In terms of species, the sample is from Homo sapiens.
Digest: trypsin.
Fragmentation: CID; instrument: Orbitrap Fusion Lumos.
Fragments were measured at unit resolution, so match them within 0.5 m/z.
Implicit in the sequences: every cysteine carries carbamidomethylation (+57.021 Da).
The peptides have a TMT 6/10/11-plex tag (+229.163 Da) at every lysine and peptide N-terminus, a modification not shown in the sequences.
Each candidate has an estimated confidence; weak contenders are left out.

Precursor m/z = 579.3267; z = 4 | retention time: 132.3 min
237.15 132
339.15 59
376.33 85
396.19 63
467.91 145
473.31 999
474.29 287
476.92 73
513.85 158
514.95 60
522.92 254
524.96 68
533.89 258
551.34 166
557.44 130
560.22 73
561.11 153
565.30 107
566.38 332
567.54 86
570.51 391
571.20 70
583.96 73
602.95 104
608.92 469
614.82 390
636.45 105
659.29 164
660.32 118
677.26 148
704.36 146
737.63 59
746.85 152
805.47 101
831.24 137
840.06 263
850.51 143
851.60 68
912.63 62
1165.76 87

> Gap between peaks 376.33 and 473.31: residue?
Gap: 96.98 | Match: proline (P) | Residue mass: 97.05

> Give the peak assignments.
y1 +K (376.33), y2 +P (473.31), y2++ (237.15), y3 +Y (636.45), y4 +T (737.63), b3 +TLL (557.44), b5 +FT (805.47), b6++ +F (476.92), b7++ +N (533.89), b8 +V (1165.76), b14++ (840.06), y9-H2O++ (566.38), b14-H2O++ (831.24), b15-H2O++ (912.63), b4 or b11++ (704.36), y2 13C (474.29)

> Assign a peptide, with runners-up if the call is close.
TLLFTFNVPGSGNTYPK - 99%

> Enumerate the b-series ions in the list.
b3, b5, b6, b7, b8 and b14.

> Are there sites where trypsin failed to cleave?
The peptide contains none.

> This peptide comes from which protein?
PAT complex subunit CCDC47 (CCDC47, Q96A33), residues 358 to 374.